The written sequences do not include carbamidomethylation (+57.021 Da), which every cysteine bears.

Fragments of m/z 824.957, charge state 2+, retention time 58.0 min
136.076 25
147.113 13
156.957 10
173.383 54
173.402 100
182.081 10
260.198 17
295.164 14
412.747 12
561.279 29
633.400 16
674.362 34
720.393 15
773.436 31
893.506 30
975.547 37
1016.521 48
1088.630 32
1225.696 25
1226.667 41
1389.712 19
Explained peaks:
ion	m/z
y1	147.113
y2	260.198
y5	633.400
y8	975.547
y9	1088.630
y10	1225.696
b5	561.279
b6	674.362
b7	773.436
b9	1016.521
b11	1226.667
b12	1389.712
immonium Y	136.076
Plausible peptides: {"(pyro)-QALQHLVNEPLYLK": 0.99}
Modifications: cyclisation to pyroglutamate on the N-terminus | Elemental formula: C77H121N19O21 | Calculated monoisotopic mass: 1647.8984 Da | Cleavages seen: 8 of 13 | Taxon: Ferrimicrobium acidiphilum | Observed mass: 1647.899 Da | Stretches of unproven order: Q1-Q4, N8-E9, P10-L11

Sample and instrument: Material from Ferrimicrobium acidiphilum DSM 19497 was analysed. Recorded for this sample: run type: fraction series; strain: DSM 19497; material: cells; fraction: basic reverse phase fraction 12. Proteins were digested with trypsin. Which instrument and fragmentation? Orbitrap Fusion and HCD.